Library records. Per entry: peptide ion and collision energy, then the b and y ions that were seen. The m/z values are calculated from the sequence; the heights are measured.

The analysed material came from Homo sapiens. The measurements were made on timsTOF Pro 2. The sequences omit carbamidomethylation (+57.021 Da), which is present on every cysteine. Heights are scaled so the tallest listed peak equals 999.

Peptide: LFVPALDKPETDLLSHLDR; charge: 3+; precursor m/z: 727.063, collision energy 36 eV
261.160[908] b2
360.228[256] b3
403.230[700] y3
540.289[775] y4
627.321[294] y5
648.333[898] y11 2+
712.381[983] y12 2+
861.955[999] y15 2+
910.481[999] y16 2+
960.015[684] y17 2+
1033.549[951] y18 2+
1295.659[422] y11

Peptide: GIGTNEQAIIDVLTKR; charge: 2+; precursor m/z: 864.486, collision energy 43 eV
228.134[950] b3
404.262[754] y3
443.225[999] b5
517.346[999] y4
572.267[478] b6
616.414[613] y5
700.326[656] b7
731.441[294] y6
771.363[502] b8
844.525[827] y7
884.447[545] b9
957.609[870] y8
997.531[815] b10
1028.646[527] y9
1112.558[331] b11
1156.705[588] y10
1211.627[576] b12
1285.747[889] y11
1324.711[460] b13
1399.790[429] y12

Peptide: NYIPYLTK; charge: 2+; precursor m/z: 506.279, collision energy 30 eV
278.114[294] b2
361.245[258] y3
391.198[325] b3
524.308[301] y4
621.361[999] y5
734.445[282] y6
764.398[161] b6
865.445[301] b7
897.508[125] y7

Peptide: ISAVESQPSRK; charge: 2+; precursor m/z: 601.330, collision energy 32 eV
487.299[999] y4
615.357[566] y5
702.389[306] y6
831.432[728] y7
1001.537[456] y9
1088.569[167] y10

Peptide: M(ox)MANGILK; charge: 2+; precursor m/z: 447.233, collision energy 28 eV
260.197[999] y2
373.281[579] y3
430.302[710] y4
521.185[482] b5
544.345[528] y5
615.382[573] y6
746.423[482] y7

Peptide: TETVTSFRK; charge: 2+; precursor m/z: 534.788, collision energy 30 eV
231.098[276] b2
303.214[369] y2
332.145[215] b3
450.282[281] y3
537.314[132] y4
638.362[572] y5
737.430[447] y6
838.478[999] y7
967.521[186] y8

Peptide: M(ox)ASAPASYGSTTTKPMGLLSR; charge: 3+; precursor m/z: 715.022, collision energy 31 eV
219.080[635] b2
377.149[733] b4
756.398[966] y14 2+
773.434[445] y7
799.914[999] y15 2+
883.959[820] y17 2+
901.529[315] y8
919.477[255] y18 2+
962.993[934] y19 2+

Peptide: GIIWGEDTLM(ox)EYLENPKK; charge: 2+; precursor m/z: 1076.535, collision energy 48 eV
470.276[323] b4
486.303[920] y4
615.346[225] y5
771.367[536] b7
985.499[390] b9
1167.571[798] y9
1261.577[999] b11

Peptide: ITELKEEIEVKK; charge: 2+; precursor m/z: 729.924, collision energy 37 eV
344.182[880] b3
714.403[999] b6
745.445[880] y6
874.488[559] y7
1002.583[999] y8
1115.667[898] y9
1244.710[500] y10

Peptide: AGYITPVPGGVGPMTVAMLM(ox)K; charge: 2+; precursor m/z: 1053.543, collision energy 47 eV
405.213[671] b4
506.261[472] b5
603.314[424] b6
609.310[527] y5
702.382[828] b7
708.378[547] y6
799.435[301] b8
809.426[999] y7
1094.541[452] y10
1193.609[417] y11
1503.773[650] y15

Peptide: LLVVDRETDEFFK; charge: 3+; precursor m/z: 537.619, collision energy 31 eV
227.175[364] b2
285.650[418] y4 2+
294.181[510] y2
521.282[646] b9 2+
570.292[370] y4
593.772[462] y9 2+
643.307[999] y10 2+
692.841[700] y11 2+
749.383[836] y12 2+

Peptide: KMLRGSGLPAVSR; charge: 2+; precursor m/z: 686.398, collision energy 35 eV
529.309[635] y5
642.393[999] y6
730.403[352] b7
843.468[308] y9
843.487[597] b8

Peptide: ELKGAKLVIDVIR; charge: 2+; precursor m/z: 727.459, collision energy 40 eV
499.287[668] b5
615.382[429] y5
627.382[490] b6
714.451[521] y6
740.466[999] b7
827.535[650] y7